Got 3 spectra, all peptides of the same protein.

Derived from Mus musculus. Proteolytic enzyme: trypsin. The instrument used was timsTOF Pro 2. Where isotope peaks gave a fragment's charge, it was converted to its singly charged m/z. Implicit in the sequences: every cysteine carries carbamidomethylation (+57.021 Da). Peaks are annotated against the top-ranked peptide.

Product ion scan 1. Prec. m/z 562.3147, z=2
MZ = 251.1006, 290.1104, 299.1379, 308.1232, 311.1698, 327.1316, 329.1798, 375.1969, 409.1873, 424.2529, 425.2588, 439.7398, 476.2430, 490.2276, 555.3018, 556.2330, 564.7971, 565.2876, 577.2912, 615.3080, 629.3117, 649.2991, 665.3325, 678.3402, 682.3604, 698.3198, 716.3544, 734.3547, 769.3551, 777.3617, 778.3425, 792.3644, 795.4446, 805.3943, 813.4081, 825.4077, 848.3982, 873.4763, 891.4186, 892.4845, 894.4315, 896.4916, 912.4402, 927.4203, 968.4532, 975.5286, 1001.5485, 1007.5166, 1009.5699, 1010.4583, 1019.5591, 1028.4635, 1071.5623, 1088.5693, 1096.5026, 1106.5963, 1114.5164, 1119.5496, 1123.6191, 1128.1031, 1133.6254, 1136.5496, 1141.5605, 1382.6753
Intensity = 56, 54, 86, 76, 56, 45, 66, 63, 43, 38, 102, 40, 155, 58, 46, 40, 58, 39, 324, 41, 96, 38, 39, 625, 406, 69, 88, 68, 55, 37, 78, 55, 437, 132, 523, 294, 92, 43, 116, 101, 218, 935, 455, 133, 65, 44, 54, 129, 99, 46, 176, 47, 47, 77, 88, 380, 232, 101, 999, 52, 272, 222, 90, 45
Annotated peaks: 425.2588 = y3 +HLR, 682.3604 = y5 +QE, 795.4446 = y6 +L, 896.4916 = y7 +T, 1009.5699 = y8 +L, 329.1798 = b3 +NLT, 665.3325 = y5-NH3, 439.7398 = y7-H2O 2+, 311.1698 = b3-H2O, 424.2529 = b4-H2O, 1123.6191 = precursor
Match: NLTLQEHLR (confidence 0.99)

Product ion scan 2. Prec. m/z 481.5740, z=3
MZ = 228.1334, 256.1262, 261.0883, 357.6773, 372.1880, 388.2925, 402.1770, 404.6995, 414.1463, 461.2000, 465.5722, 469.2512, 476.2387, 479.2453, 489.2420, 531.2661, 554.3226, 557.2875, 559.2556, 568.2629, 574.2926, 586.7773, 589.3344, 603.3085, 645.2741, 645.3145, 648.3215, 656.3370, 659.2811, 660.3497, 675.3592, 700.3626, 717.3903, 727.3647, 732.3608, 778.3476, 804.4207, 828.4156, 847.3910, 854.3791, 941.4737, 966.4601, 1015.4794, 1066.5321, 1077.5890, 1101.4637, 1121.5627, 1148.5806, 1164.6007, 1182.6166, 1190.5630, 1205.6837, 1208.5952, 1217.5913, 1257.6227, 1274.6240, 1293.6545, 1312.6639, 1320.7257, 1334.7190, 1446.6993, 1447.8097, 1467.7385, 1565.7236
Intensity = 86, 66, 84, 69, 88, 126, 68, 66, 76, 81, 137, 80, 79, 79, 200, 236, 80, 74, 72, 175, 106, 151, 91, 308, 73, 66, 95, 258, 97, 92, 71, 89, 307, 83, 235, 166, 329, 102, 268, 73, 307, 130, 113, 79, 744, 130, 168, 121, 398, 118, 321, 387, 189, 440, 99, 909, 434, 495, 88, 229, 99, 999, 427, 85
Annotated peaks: 589.3344 = y5, 717.3903 = y6 +Q, 804.4207 = y7 +S, 941.4737 = y8 +H, 1182.6166 = y10 +QL, 656.3370 = y11 2+ +E, 261.0883 = b2 +ME, 854.3791 = b7, 700.3626 = y6-NH3, 1164.6007 = y10-H2O, 1293.6545 = y11-H2O
Match: MEQLHSQVQSQK (confidence 0.99)

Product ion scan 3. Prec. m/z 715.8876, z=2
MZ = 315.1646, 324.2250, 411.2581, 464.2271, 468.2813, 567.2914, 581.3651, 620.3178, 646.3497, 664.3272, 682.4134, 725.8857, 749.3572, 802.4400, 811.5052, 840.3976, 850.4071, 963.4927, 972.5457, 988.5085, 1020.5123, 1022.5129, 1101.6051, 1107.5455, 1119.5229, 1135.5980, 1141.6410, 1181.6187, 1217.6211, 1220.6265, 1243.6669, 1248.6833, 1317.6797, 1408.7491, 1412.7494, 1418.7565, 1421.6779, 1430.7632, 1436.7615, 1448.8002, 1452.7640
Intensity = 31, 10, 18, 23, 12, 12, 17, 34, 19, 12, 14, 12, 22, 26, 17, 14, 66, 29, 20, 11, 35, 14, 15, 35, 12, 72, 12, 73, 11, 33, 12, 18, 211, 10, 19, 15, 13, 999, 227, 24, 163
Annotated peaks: 464.2271 = y4, 620.3178 = y6 +GV, 749.3572 = y7 +E, 850.4071 = y8 +T, 963.4927 = y9 +L, 1020.5123 = y10 +G, 1107.5455 = y11 +S, 1220.6265 = y12 +L, 1317.6797 = y13 +P, 324.2250 = b3 +LPL, 411.2581 = b4 +S, 468.2813 = b5 +G, 581.3651 = b6 +L, 682.4134 = b7 +T, 1430.7632 = precursor
Match: LPLSGLTEGVGMTR (confidence 0.99)

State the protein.
Centrosomal protein of 85 kDa (Cep85, Q8BMK0).

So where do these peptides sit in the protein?
LPLSGLTEGVGMTR (117-130), MEQLHSQVQSQK (589-600), NLTLQEHLR (645-653).

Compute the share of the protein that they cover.
The covered part amounts to 35 of 761 residues (5%).